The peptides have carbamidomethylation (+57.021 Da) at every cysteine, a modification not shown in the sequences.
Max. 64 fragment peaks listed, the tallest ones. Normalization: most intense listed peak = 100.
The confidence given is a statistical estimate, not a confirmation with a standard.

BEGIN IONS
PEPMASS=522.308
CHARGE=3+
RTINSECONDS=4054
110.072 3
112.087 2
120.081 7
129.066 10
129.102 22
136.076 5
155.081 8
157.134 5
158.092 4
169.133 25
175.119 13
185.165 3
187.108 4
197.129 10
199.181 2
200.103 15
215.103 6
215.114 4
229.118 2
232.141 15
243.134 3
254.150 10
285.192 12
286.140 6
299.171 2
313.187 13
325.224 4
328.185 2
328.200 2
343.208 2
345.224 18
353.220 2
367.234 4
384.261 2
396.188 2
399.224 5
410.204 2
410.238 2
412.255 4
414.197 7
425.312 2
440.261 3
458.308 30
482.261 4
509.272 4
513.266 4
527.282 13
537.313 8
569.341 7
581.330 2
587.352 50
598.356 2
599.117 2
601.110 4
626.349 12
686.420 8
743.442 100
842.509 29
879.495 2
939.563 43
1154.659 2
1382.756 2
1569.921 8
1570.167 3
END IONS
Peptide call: AGAIVDVPVGVELLGR (prob. 0.99)
PTMs: none; Chemical formula: C70H121N19O21; Calculated monoisotopic mass: 1563.8984 Da; From protein: ATP synthase subunit alpha (G4VLJ0); Residues: 126-141; Protein's organism: Schistosoma mansoni; Observed mass: 1563.902 Da; Order not fixed by the main ion series: A1-G2
Matched peaks: [(175.119, "y1+"), (232.141, "y2+"), (345.224, "y3+"), (458.308, "y4+"), (587.352, "y5+"), (686.420, "y6+"), (743.442, "y7+"), (842.509, "y8+"), (939.563, "y9+"), (129.066, "b2+"), (200.103, "b3+"), (313.187, "b4+"), (412.255, "b5+"), (527.282, "b6+"), (626.349, "b7+"), (879.495, "b10+"), (158.092, "y1-NH3+"), (215.114, "y2-NH3+"), (328.200, "y3-NH3+"), (569.341, "y5-H2O+"), (509.272, "b6-H2O+"), (285.192, "a4+"), (384.261, "a5+"), (598.356, "a7+"), (169.133, "int VP-CO"), (187.108, "int VD-CO"), (197.129, "int VP"), (215.103, "int VD"), (229.118, "int VE"), (243.134, "int EL"), (254.150, "int PVG"), (286.140, "int GVE"), (328.185, "int IVD"), (353.220, "int VPVG"), (399.224, "int AIVD"), (482.261, "int PVGVE"), (112.087, "Imm-R-NH3")]

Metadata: Material from Schistosoma mansoni was analysed. Conditions of this sample: material: esophageal fragment; time: adult, 45 days after mouse infection. The proteins underwent trypsin digestion.